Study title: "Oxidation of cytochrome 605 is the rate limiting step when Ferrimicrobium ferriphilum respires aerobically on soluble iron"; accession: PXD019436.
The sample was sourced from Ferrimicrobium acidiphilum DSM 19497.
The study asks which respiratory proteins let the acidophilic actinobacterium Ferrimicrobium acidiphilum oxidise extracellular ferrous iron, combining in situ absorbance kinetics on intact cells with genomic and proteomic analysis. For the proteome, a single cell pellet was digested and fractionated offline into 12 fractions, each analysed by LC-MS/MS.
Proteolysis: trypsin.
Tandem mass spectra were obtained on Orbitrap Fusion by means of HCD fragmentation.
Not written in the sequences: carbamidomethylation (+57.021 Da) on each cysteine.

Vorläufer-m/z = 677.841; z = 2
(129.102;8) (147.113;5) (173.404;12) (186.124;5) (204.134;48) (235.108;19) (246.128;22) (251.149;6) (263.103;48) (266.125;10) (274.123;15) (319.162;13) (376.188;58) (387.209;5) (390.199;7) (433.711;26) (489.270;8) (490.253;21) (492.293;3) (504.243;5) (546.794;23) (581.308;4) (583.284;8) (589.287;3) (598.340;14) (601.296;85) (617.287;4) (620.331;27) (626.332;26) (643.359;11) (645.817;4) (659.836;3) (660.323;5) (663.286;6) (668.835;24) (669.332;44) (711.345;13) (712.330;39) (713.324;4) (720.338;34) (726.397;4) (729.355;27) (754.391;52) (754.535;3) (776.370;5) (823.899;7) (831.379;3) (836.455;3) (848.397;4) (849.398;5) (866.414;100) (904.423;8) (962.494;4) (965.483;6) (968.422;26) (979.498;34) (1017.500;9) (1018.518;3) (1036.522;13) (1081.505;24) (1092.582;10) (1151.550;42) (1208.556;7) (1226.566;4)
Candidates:
1. DFLLHQPNAN(deam)GK, very high
Mods: deamidation on N10 | Molecular formula: C60H91N17O19 | Cleavages seen: 11 of 11 | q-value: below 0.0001 | Protein: Carboxymethylenebutenolidase (clcD2, A0A0D8FRK6) | Position in protein: 106-117 | Observed mass: 1353.667 Da
Fragment annotation:
m/z 129.10: y1-H2O
m/z 147.11: y1
m/z 186.12: y2-H2O
m/z 204.13: y2
m/z 235.11: a2
m/z 251.15: LH internal
m/z 263.10: b2
m/z 266.13: HQ internal
m/z 319.16: y3
m/z 376.19: b3
m/z 390.20: y4
m/z 433.71: y8^2
m/z 489.27: b4
m/z 490.25: y9^2
m/z 492.29: LLHQ internal
m/z 504.24: y5
m/z 546.79: y10^2
m/z 598.34: a5
m/z 601.30: y6
m/z 620.33: y11^2
m/z 626.33: b5
m/z 668.84: parent-H2O^2
m/z 669.33: parent-NH3^2
m/z 712.33: y7-NH3
m/z 726.40: a6
m/z 729.36: y7
m/z 754.39: b6
m/z 866.41: y8
m/z 965.48: b8
m/z 979.50: y9
m/z 1018.52: b9-H2O
m/z 1036.52: b9
m/z 1092.58: y10
m/z 1151.55: b10